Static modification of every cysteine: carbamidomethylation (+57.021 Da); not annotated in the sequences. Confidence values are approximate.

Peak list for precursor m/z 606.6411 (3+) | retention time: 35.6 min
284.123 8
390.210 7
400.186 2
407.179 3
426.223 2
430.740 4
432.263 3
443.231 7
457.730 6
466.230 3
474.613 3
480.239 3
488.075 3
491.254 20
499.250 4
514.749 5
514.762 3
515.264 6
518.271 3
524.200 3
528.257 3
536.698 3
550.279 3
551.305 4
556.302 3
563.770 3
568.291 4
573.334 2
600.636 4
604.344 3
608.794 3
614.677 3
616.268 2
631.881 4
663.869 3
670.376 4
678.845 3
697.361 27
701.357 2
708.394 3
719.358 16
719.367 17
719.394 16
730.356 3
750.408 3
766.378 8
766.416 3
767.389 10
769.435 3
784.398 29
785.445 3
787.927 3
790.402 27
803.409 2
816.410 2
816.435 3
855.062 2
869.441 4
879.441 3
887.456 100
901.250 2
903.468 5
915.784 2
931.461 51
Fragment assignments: {"390.210": "y3 +SQR", "491.254": "y4 +T", "604.344": "y5 +L", "719.367": "y6 +D", "790.402": "y7 +A", "887.456": "y8 +P", "787.927": "y14²⁺", "400.186": "b3 +DQR", "697.361": "b6 +PSI", "784.398": "b7 +S", "931.461": "b8 +F", "466.230": "b8²⁺", "514.762": "b9²⁺ +P", "550.279": "b10²⁺ +A", "701.357": "y6-H2O", "869.441": "y8-H2O", "766.378": "b7-H2O", "903.468": "a8", "600.636": "parent-H2O³⁺", "284.123": "int. PAD"}
Peptide matches:
* DQRPSISFPADLTSQR 0.99
Elemental formula: C77H124N24O27; Calculated monoisotopic mass: 1816.9068 Da; Intensity explained: 65%; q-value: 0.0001; From protein: Membrane fusion protein (MFP) family protein (rsaE, A0A0H3C6E1); Residues: 118-133; Precursor neutral mass: 1816.901 Da

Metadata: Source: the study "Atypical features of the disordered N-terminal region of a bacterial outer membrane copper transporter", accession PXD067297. organism=Caulobacter vibrioides NA1000. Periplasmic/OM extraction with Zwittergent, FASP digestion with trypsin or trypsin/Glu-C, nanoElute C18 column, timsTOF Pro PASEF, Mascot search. Sample details: strain: NA1000; medium: PYE. Protease for the digest: trypsin. Spectra were acquired on timsTOF Pro.